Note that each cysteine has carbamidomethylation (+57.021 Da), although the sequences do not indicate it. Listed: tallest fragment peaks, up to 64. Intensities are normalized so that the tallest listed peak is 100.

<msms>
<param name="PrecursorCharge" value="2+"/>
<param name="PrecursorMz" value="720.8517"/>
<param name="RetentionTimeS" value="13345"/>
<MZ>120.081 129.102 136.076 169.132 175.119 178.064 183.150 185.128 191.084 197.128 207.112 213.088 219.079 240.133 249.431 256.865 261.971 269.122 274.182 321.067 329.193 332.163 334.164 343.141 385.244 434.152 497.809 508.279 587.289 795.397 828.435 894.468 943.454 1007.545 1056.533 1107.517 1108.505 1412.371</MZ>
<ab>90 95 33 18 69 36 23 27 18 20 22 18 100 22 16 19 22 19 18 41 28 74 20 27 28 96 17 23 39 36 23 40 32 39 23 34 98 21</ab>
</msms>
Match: CCLLVTADGLYR - 0.99
Modified residues: only the fixed ones | Molecular formula: C61H101N17O19S2 | Theoretical neutral mass: 1439.6901 Da | Precursor error: -0.9 ppm | Share of listed intensity explained: 28% | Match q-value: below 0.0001 | Protein match: Acetyl-coenzyme A synthetase (TRIADDRAFT_27464, B3S2N4) | Protein positions: 194-205 | Measured neutral mass: 1439.689 Da
Matched peaks: b3 (434.152); y1 (175.119); b2 (321.067); y8 (894.468); y9 (1007.545); y7 (795.397); Y immonium (136.076); int. LVTA (385.244); y4 (508.279)

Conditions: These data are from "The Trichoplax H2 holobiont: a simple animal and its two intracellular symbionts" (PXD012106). The material is from Trichoplax sp. H2. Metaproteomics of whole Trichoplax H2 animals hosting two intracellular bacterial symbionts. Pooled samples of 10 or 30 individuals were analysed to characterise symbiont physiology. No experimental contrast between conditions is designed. Sample details: material: whole animals. Digestion protease: trypsin. Instrument: Q Exactive (fragmentation by HCD).